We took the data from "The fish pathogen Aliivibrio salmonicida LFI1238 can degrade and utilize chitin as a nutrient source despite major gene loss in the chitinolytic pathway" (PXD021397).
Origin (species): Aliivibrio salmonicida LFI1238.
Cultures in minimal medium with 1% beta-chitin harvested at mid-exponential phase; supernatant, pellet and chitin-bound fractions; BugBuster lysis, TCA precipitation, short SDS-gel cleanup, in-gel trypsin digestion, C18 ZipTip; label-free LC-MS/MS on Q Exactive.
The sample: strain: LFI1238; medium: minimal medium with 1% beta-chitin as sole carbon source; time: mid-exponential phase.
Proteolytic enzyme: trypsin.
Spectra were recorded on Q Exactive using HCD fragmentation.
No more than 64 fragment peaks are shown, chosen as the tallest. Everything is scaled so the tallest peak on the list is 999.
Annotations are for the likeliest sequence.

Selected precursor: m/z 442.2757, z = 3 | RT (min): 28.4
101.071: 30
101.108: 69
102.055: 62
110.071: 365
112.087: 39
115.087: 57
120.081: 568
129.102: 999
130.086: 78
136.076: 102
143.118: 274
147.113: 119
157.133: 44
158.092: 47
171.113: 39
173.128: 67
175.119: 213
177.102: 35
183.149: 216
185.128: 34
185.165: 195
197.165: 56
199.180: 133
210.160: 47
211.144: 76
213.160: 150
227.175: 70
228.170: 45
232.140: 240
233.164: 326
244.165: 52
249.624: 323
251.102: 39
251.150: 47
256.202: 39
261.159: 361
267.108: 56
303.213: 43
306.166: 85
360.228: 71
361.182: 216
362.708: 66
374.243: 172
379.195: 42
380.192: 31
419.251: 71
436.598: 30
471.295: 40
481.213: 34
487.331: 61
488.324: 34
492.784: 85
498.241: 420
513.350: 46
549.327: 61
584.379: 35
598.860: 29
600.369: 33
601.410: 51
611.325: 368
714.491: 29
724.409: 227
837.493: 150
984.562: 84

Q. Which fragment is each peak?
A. 175.119 -> y1 +R, 232.140 -> y2 +G, 361.182 -> y3 +E, 498.241 -> y4 +H, 249.624 -> y4^2, 611.325 -> y5 +L, 306.166 -> y5^2, 724.409 -> y6 +L, 362.708 -> y6^2, 837.493 -> y7 +L, 419.251 -> y7^2, 984.562 -> y8 +F, 492.784 -> y8^2, 549.327 -> y9^2 +L, 598.860 -> y10^2 +V, 228.170 -> b2 +KV, 488.324 -> b4 +LF, 601.410 -> b5 +L, 714.491 -> b6 +L, 158.092 -> y1-NH3, 481.213 -> y4-NH3, 210.160 -> b2-H2O, 211.144 -> b2-NH3, 471.295 -> b4-NH3, 584.379 -> b5-NH3, 101.108 -> a1, 436.598 -> p-NH3^3, 185.165 -> int VL-CO, 199.180 -> int LL-CO, 213.160 -> int VL, 227.175 -> int LL, 233.164 -> int LF-CO, 251.150 -> int LH, 261.159 -> int LF, 267.108 -> int HE, 360.228 -> int VLF, 374.243 -> int LFL, 380.192 -> int LHE, 487.331 -> int LFLL, 102.055 -> E immonium, 110.071 -> H immonium, 112.087 -> R-NH3 immonium, 120.081 -> F immonium

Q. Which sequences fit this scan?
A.
1) KVLFLLLHEGR	secure, 99%

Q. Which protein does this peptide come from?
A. Heme transporter protein HuvB, putative periplasmic binding protein (huvB, B6EN28), residues 167 to 177.

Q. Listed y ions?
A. y1, y2, y3, y4, y5, y6, y7, y8, y9 and y10.

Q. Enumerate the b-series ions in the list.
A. b2, b4, b5 and b6.